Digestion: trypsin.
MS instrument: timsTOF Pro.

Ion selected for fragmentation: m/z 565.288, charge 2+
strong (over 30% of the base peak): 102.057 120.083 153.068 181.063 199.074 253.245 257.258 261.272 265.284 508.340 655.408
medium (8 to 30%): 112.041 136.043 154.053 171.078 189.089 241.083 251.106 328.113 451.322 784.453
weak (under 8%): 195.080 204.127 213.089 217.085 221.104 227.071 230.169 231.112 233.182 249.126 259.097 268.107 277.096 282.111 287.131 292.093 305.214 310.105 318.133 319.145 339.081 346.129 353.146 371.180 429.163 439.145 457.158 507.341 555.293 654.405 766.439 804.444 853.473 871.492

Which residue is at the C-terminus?
Lysine, i.e. K.

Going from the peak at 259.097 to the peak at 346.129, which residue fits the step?
The observed gap, 87.032, agrees with the residue mass of serine (S), 87.032.

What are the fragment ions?
102.06 [immonium E]; 120.08 [immonium F]; 241.08 [b2-H2O]; 259.10 [b2]; 305.21 [cleaved tag]; 318.13 [a3]; 328.11 [b3-H2O]; 346.13 [b3]; 451.32 [y1]; 457.16 [b4-H2O]; 508.34 [y2]; 655.41 [y3]; 766.44 [y4-H2O]; 784.45 [y4]; 853.47 [y5-H2O]; 871.49 [y5]

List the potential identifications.
[+42.0106]-SESEFGK[+304.2071] [high]

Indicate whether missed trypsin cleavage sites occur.
It has none.

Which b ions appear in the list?
b2 and b3.